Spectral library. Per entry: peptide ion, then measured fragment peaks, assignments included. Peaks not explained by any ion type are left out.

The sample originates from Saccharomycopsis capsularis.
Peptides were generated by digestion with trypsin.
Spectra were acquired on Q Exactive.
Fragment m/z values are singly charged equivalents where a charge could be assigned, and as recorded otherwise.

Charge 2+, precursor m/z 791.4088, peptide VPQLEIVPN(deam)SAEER
101.071 <190> [immonium Q] 102.055 <49> [immonium E] 158.092 <24> [y1-NH3] 169.133 <138> [a2] 175.119 <117> [y1] 197.128 <140> [b2] 198.122 <57> [internal PQ-CO] 201.086 <20> [internal AE] 214.155 <32> [internal QL-CO] 225.123 <27> [internal LE-H2O]
226.118 <497> [internal PQ] 242.149 <32> [internal QL] 243.132 <49> [internal LE] 304.161 <130> [y2] 307.176 <67> [b3-H2O] 325.186 <112> [b3] 339.201 <216> [internal PQL] 353.183 <19> [internal QLE-H2O] 356.216 <32> [internal LEI] 371.193 <51> [internal QLE]
410.273 <46> [a4] 433.205 <18> [y3] 438.266 <106> [b4] 468.243 <264> [internal PQLE] 539.317 <21> [a5] 549.294 <27> [b5-H2O] 567.310 <181> [b5] 581.324 <120> [internal PQLEI] 591.270 <376> [y5] 652.398 <66> [a6]
680.392 <187> [b6] 684.834 <19> [y12-NH3(2+)] 706.294 <43> [y6] 741.870 <84> [y13(2+)] 779.457 <39> [b7] 785.340 <22> [y7-H2O] 786.322 <46> [y7-NH3] 803.348 <999> [y7] 902.417 <372> [y8] 1015.500 <310> [y9]
1144.542 <305> [y10] 1257.623 <246> [y11] 1368.637 <36> [y12-NH3] 1385.660 <20> [y12] 1465.706 <56> [y13-NH3]
How sure: firm

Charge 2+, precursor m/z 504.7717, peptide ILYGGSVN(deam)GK
129.102 <109> [y1-H2O] 130.086 <48> [y1-NH3] 136.075 <477> [immonium Y] 147.112 <87> [y1] 199.180 <999> [a2] 204.134 <256> [y2] 227.174 <197> [b2] 301.150 <113> [y7-H2O(2+)] 319.160 <477> [y3] 418.222 <78> [y4]
562.280 <96> [y6] 601.287 <65> [y7-H2O] 619.304 <390> [y7] 782.361 <738> [y8] 895.444 <74> [y9]
How sure: firm